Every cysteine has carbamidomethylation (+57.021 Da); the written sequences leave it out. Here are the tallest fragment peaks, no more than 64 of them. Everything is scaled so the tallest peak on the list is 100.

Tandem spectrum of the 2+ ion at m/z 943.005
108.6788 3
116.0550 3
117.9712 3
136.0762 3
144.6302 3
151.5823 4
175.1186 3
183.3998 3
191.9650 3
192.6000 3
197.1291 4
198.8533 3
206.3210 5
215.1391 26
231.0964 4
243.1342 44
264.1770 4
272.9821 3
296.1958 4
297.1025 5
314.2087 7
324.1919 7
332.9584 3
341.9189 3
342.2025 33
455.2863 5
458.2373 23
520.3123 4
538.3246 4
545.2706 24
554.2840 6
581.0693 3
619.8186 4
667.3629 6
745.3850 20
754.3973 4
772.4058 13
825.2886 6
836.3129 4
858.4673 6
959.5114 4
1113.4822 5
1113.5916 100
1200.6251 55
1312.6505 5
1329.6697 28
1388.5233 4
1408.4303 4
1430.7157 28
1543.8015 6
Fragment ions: y1 175.1186, a2 215.1391, internal TQ[+0.9840] 231.0964, b2 243.1342, a3 314.2087, b3-H2O 324.1919, b3 342.2025, b4 455.2863, y4 458.2373, b5-H2O 538.3246, y5 545.2706, b6-H2O 667.3629, y7 745.3850, b7-H2O 754.3973, b7 772.4058, y8 858.4673, y9 959.5114, y11 1113.5916, y12 1200.6251, y13-NH3 1312.6505, y13 1329.6697, y14 1430.7157, y15 1543.8015
Candidate peptides:
1) EIVLTQ[+0.9840]SPGTLSLSPGER (confidence 0.99)
Molecular formula: C81H137N21O30 | Monoisotopic mass: 1883.9840 Da | Cleavages seen: 12 of 17 | Source protein: Immunoglobulin kappa variable 3-20 (IGKV3-20, P01619) | Taxon: Homo sapiens | Precursor neutral mass: 1883.995 Da | Order not shown by the fragments: E1-I2, P8-G9, S12-L13, P15-E17

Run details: Material from Homo sapiens was analysed. The study follows nerve growth factor (NGF)-induced TrkA signaling over time in human neuroblastoma SH-SY5Y cells with tetracycline-inducible TrkA expression. Triple SILAC-labelled cells were stimulated with NGF for different times and analysed at the phosphoproteome, interactome and proteome level, in biological replicates. Each run mixes three time points, one per SILAC label. Sample conditions: strain: SH-SY5Y; material: cells; genotype: tetracycline-inducible TrkA expression, induced; treatment: NGF, unstimulated control (SILAC mix); method: Q Exactive, triple SILAC labelling; extract: TrkA interactome pull-down; silac time points: 0, 5, 10 min. The technique used to fragment the peptides was HCD.